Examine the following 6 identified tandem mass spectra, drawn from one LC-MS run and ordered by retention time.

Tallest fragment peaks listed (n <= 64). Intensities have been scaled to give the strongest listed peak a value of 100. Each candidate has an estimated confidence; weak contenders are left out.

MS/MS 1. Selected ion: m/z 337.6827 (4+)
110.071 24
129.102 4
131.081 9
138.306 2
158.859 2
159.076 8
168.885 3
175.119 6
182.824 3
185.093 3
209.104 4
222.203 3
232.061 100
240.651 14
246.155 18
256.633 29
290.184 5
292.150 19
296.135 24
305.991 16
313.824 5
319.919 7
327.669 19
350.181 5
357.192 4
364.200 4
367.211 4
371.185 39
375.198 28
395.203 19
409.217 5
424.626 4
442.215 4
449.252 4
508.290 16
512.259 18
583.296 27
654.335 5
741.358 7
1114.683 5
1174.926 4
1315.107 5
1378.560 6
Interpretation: GTHVLVSAAHEAR
P(correct): 99%
Formula: C57H94N20O18 | Calculated monoisotopic mass: 1346.7055 Da | Bond coverage: 11 of 12 | Order taken from the database: G1-T2
Matched peaks: y7++ at 371.185; y4++ at 256.633; y3 at 375.198; y5 at 583.296; b3 at 296.135; immonium H at 110.071; y6++ at 327.669; y5++ at 292.150; b4 at 395.203; y2 at 246.155; y4 at 512.259; b5 at 508.290; a2 at 131.081; b2 at 159.076; y7 at 741.358; y1 at 175.119; y6 at 654.335; y3-H2O at 357.192; a4 at 367.211; internal-AH at 209.104

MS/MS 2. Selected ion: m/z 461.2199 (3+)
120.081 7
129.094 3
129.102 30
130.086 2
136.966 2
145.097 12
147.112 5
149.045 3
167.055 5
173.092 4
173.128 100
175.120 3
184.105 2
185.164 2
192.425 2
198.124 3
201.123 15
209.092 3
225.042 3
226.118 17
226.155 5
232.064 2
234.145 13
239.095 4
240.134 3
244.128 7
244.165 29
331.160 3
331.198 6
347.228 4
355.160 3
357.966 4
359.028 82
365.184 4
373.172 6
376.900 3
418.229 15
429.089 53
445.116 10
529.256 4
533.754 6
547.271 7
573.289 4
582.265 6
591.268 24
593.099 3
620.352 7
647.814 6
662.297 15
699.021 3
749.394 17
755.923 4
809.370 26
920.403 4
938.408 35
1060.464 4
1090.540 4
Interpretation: SLDKEFDESSPK
P(correct): 99%
Formula: C59H92N14O24 | Calculated monoisotopic mass: 1380.6409 Da | Bond coverage: 11 of 11 | Order taken from the database: none
Matched peaks: a2 at 173.128; y8 at 938.408; y1-H2O at 129.102; y2 at 244.165; y7 at 809.370; y10++ at 591.268; y4 at 418.229; y6 at 662.297; b2 at 201.123; immonium F at 120.081; internal-DK at 244.128; y5 at 547.271; y10-H2O++ at 582.265; y3 at 331.198; y9++ at 533.754; y11++ at 647.814; internal-DKE at 373.172; y1 at 147.112; y2-H2O at 226.155; y8-H2O at 920.403; y5-H2O at 529.256; b5 at 573.289; internal-DKE-H2O at 355.160; y1-NH3 at 130.086

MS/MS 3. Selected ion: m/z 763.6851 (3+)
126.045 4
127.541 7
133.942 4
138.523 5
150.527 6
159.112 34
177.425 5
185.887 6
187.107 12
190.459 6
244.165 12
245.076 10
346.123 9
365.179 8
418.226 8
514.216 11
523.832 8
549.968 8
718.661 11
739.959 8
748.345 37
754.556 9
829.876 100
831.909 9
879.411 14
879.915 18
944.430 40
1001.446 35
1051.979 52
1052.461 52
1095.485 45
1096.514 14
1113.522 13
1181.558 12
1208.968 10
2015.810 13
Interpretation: VSTDEVYGGSLDKEFDESSPK
P(correct): 90%
Formula: C98H149N23O40 | Calculated monoisotopic mass: 2288.0332 Da | Bond coverage: 8 of 20 | Order taken from the database: D4-E5, G8-E17, P20-K21
Matched peaks: y15++ at 829.876; y20++ at 1095.485; y14++ at 748.345; y18++ at 1001.446; a2 at 159.112; y16++ isotope at 879.915; y16++ at 879.411; b2 at 187.107; y2 at 244.165; b5-H2O at 514.216; internal-DE at 245.076; internal-TDE at 346.123; y4 at 418.226

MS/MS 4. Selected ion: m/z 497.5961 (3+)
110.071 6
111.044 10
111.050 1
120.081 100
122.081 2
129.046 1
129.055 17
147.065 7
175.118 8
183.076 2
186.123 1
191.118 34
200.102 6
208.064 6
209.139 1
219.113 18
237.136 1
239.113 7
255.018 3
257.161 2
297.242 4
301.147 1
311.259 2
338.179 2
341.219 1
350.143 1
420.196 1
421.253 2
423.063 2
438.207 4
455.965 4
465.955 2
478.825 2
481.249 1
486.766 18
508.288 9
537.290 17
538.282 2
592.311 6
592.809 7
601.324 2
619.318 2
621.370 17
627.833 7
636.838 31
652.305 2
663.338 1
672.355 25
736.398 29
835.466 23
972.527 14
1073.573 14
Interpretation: FAAQTHVDLSFVR
P(correct): 99%
Formula: C68H103N19O19 | Calculated monoisotopic mass: 1489.7678 Da | Bond coverage: 11 of 12 | Order taken from the database: F11-V12
Matched peaks: immonium F at 120.081; a2 at 191.118; y11++ at 636.838; y6 at 736.398; y12++ at 672.355; y7 at 835.466; y8++ at 486.766; b2 at 219.113; y9++ at 537.290; y5 at 621.370; y9 at 1073.573; y8 at 972.527; y4 at 508.288; y1 at 175.118; y10-NH3++ at 592.809; y11-H2O++ at 627.833; internal-TH at 239.113; y10-H2O++ at 592.311; internal-AQ at 200.102; immonium H at 110.071; internal-AQTH at 438.207; y10++ at 601.324; y3 at 421.253; y2-NH3 at 257.161; internal-HV at 237.136; internal-HV-CO at 209.139

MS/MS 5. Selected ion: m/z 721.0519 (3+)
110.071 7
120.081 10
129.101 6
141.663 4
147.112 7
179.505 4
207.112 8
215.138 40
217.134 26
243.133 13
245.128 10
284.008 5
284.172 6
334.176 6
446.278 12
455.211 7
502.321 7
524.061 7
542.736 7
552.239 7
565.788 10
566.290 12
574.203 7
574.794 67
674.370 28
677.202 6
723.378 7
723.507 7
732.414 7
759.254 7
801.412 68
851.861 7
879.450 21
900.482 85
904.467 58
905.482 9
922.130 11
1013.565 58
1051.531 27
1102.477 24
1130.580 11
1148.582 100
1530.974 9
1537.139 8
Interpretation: KFVAPEEVLPFTEGDILEK
P(correct): 99%
Formula: C101H157N21O31 | Calculated monoisotopic mass: 2160.1354 Da | Bond coverage: 9 of 18 | Order taken from the database: K1-A4, P5-E7, T12-E13, G14-D15, I16-E18
Matched peaks: y10 at 1148.582; b8 at 900.482; b7 at 801.412; y10++ at 574.794; y8 at 904.467; b9 at 1013.565; internal-LE-CO at 215.138; y6 at 674.370; y9 at 1051.531; internal-PF-CO at 217.134; internal-LE at 243.133; b4 at 446.278; y10-H2O++ isotope at 566.290; y10-H2O at 1130.580; internal-PF at 245.128; immonium F at 120.081; y10-H2O++ at 565.788; y1 at 147.112; y4 at 502.321; internal-PEEV at 455.211; y1-H2O at 129.101

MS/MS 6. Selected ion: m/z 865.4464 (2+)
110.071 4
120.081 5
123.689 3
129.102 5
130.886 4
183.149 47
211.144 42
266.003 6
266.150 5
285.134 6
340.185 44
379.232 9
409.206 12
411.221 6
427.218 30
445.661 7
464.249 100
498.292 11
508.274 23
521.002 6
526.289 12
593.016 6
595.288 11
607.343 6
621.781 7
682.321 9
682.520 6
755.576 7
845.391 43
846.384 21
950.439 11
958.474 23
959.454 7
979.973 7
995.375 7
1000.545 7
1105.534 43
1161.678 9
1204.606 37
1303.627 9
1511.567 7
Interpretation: PLESVVFIYSMPGYK
P(correct): 99%
Formula: C83H124N16O22S | Calculated monoisotopic mass: 1728.8797 Da | Bond coverage: 10 of 14 | Order taken from the database: P1-L2, P12-K15
Matched peaks: y4 at 464.249; a2 at 183.149; b3 at 340.185; y9 at 1105.534; y7 at 845.391; b2 at 211.144; y10 at 1204.606; b4 at 427.218; y8 at 958.474; b5-H2O at 508.274; b4-H2O at 409.206; b5 at 526.289; a5 at 498.292; y5 at 595.288; y6 at 682.321; b6-H2O at 607.343; y1-H2O at 129.102; immonium F at 120.081

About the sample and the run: The analysed material came from Homo sapiens. Fragment ions were generated by HCD.